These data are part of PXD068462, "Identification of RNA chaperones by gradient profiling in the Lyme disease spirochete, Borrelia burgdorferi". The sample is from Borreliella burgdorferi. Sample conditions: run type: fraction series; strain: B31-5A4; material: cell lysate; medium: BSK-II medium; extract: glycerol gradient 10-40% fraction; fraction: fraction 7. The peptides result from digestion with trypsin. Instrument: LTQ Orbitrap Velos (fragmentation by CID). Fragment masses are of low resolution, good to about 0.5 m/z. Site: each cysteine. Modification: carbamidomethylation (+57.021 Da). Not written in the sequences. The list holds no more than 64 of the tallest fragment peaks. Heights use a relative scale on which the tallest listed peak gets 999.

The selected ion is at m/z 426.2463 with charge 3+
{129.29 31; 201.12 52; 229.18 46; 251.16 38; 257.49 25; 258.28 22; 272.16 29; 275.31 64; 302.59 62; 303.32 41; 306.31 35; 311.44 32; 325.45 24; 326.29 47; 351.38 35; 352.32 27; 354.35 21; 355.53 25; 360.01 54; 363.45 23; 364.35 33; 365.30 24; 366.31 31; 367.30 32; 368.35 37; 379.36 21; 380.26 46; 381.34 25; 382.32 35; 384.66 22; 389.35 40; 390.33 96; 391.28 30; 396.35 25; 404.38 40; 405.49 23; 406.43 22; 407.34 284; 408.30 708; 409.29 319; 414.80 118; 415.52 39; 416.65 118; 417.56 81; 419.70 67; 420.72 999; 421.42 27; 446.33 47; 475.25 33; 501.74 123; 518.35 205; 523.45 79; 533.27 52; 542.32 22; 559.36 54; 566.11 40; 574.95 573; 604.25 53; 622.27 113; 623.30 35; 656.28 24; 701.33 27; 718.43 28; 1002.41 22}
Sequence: KLGFINAEEKK, probability 0.99
PTMs: none
Protein match: Probable M18 family aminopeptidase 1 (apeA, P0C925)
Species: Borreliella burgdorferi
Observed mass: 1275.717 Da
Annotated peaks: 275.31 (y2), 404.38 (y3), 407.34 (y7-H2O(2+)), 416.65 (y7(2+)), 446.33 (b4), 501.74 (b9(2+)), 518.35 (y9(2+)), 533.27 (y4), 559.36 (b5), 574.95 (y10(2+)), 604.25 (y5), 718.43 (y6), 1002.41 (b9)